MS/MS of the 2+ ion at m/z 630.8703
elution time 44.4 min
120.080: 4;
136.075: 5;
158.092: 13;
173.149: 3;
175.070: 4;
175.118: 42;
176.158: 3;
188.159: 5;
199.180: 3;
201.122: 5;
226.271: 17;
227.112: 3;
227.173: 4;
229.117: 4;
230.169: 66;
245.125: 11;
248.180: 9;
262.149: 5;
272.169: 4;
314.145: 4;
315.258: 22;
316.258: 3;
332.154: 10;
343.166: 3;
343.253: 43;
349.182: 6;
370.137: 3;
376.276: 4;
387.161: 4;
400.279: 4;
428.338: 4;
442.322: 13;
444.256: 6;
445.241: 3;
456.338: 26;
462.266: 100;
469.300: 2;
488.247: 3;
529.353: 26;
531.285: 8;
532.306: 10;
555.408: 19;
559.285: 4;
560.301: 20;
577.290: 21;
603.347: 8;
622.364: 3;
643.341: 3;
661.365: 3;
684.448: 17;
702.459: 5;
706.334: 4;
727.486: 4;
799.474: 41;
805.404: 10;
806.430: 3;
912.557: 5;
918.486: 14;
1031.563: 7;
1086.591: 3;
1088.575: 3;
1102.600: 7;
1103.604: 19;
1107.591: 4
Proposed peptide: [+229.1629]-LIVEN[+0.9840]LSSR (99%)
Modifications: a TMT 6/10/11-plex tag on the N-terminus and deamidation on N5 | Error: -2.2 ppm | Explained intensity: 68% | Bond coverage: 8 of 8
Matched peaks: 158.09 (y1-NH3) | 175.07 (internal SS) | 175.12 (y1) | 201.12 (internal LS) | 229.12 (internal VE) | 230.17 (whole tag) | 245.13 (y2-NH3) | 262.15 (y2) | 315.26 (a1) | 332.15 (y3-NH3) | 343.25 (b1) | 349.18 (y3) | 428.34 (a2) | 444.26 (y4-H2O) | 445.24 (y4-NH3) | 456.34 (b2) | 462.27 (y4) | 555.41 (b3) | 559.29 (y5-H2O) | 577.29 (y5) | 684.45 (b4) | 706.33 (y6) | 799.47 (b5) | 805.40 (y7) | 912.56 (b6) | 918.49 (y8)

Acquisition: The biological source of the sample is Homo sapiens. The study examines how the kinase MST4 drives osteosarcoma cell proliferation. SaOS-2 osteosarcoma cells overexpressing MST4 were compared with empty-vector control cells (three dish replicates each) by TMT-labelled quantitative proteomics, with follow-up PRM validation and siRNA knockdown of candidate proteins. Recorded for this sample: strain: SaOS-2; material: osteosarcoma cells; tmt mix: MST4 overexpression and empty vector control, three replicates each. Proteolysis: trypsin. Tandem mass spectra were obtained on Orbitrap Fusion by means of HCD fragmentation.